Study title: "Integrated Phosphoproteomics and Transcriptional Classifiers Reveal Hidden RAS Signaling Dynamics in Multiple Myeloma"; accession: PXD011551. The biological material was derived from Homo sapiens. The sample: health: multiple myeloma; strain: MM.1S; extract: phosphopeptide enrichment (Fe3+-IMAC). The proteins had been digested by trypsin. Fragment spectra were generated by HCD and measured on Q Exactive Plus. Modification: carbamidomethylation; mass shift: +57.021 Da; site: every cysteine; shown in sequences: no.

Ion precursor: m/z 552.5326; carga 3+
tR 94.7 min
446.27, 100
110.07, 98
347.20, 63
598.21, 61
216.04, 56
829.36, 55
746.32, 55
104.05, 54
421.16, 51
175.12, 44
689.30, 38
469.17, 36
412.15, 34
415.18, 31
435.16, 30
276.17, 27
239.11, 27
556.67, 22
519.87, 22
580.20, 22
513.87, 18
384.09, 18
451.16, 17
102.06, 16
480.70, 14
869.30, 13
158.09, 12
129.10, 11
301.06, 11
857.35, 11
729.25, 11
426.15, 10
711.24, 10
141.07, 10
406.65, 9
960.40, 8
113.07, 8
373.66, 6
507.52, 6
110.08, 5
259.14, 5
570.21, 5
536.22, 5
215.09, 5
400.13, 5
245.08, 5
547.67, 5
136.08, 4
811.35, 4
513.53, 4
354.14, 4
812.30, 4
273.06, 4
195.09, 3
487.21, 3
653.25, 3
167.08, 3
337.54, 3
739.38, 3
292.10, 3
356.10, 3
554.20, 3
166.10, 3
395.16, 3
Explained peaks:
175.12 y1
276.17 y2
347.20 y3
446.27 y4
689.30 y5
746.32 y6
373.66 y6^2+
239.11 b2
354.14 b3
469.17 b4
598.21 b5
729.25 b6
158.09 y1-NH3
259.14 y2-NH3
829.36 y7-H3PO4
415.18 y7-H3PO4^2+
960.40 y8-H3PO4
480.70 y8-H3PO4^2+
451.16 b4-H2O
580.20 b5-H2O
711.24 b6-H2O
406.65 b7-H3PO4^2+
869.30 b8-H3PO4
435.16 b8-H3PO4^2+
556.67 b9-H3PO4^2+
570.21 a5
519.87 p-H3PO4^3+
245.08 int. DE
273.06 int. GY(ph)-CO
301.06 int. GY(ph)
400.13 int. GY(ph)V
102.06 Imm-E
104.05 Imm-M
110.07 Imm-H
136.08 Imm-Y
216.04 Imm-Y(ph)
Proposed peptide: HTDDEMT(ph)GY(ph)VATR
How sure: 0.99
Calculated monoisotopic mass: 1654.5736 Da | Precursor mass error: +1.4 ppm | Bonds covered: 11 of 12 | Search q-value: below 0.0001